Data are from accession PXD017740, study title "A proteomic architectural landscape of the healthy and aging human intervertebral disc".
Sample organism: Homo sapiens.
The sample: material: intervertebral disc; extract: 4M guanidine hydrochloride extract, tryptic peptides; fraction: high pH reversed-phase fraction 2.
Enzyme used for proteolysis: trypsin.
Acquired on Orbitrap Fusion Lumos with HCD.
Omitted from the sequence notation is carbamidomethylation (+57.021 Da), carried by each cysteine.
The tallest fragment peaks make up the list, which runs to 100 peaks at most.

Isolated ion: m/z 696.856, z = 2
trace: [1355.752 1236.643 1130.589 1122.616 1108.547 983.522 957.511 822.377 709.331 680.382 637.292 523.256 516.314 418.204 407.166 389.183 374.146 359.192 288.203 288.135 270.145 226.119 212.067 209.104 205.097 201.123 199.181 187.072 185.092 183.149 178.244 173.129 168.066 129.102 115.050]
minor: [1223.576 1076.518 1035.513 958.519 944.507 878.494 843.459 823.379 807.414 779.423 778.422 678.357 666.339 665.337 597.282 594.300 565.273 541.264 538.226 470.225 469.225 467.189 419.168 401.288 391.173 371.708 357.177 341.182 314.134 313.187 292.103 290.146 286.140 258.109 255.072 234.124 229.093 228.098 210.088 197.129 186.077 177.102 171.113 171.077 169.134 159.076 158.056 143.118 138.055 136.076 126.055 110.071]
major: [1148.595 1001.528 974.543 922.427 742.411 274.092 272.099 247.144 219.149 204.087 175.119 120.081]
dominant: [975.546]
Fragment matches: 175.12 y1 +R, 594.30 y5, 665.34 y6 +A, 778.42 y7 +L, 974.54 y9 +PV, 158.06 b1 +(+43.01)-N, 272.10 b2 +N, 419.17 b3 +F, 957.51 y9-17, 255.07 b2-17, 597.28 b5-18, 391.17 a3, 120.08 Imm-F
First choice: (+43.01)-NNFPVLAANSFR [0.90]
Modifications: carbamylation on the N-terminus
Formula: C62H93N19O18
Calculated mass: 1391.6946 Da
Intensity explained: 20%
Backbone bonds with an ion: 7 of 11
Protein: Chondroadherin (CHAD, O15335)
Organism: Homo sapiens
Order not fixed by the main ion series: P4-V5, A8-F11